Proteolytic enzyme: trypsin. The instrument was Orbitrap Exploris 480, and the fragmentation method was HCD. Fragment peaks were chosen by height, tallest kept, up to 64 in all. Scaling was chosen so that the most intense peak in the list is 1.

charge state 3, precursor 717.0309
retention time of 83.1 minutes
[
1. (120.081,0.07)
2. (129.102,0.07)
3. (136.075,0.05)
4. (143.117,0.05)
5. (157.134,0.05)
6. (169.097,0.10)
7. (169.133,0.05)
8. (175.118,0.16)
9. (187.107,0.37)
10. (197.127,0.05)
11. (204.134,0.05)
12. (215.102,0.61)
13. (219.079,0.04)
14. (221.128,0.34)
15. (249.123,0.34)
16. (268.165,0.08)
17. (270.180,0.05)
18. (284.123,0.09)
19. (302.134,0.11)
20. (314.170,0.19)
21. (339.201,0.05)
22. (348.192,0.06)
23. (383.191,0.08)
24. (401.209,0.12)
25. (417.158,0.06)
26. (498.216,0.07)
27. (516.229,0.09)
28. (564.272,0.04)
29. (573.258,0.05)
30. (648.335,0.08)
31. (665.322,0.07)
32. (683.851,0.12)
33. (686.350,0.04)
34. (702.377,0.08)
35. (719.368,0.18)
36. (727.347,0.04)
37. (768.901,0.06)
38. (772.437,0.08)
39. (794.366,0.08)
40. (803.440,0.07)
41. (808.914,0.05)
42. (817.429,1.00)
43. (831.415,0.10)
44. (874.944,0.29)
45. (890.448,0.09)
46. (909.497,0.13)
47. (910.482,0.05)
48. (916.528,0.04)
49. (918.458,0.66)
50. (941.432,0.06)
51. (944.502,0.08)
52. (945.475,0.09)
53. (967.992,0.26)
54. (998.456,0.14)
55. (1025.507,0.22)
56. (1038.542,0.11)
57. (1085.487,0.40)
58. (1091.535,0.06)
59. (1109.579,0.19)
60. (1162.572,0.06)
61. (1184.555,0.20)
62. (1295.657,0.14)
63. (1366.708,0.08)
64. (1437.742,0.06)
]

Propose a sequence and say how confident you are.
VDVSDPVAAWAEHNANLGKR, high, 99%

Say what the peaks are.
- int(PV-CO), 169.133
- y1, 175.118
- a2, 187.107
- int(PV), 197.127
- b2, 215.102
- int(PVA), 268.165
- int(DVS-H2O), 284.123
- int(DVS), 302.134
- b3, 314.170
- int(PVAA), 339.201
- b4-H2O, 383.191
- int(DVSD), 417.158
- b5-H2O, 498.216
- b5, 516.229
- y11++, 648.335
- y12++, 683.851
- y13++, 719.368
- y14++, 768.901
- y7, 772.437
- y15-NH3++, 808.914
- y15++, 817.429
- y16++, 874.944
- y8, 909.497
- y17++, 918.458
- y18++, 967.992
- y19++, 1025.507
- y9, 1038.542
- y10, 1109.579
- y11, 1295.657
- y13, 1437.742
Probable second peptide in the scan: TFVSGFETYPER [z=2] - b2 249.123, b3 348.192, y5 665.322, y6 794.366, y7 941.432, y8 998.456, y9 1085.487, y10 1184.555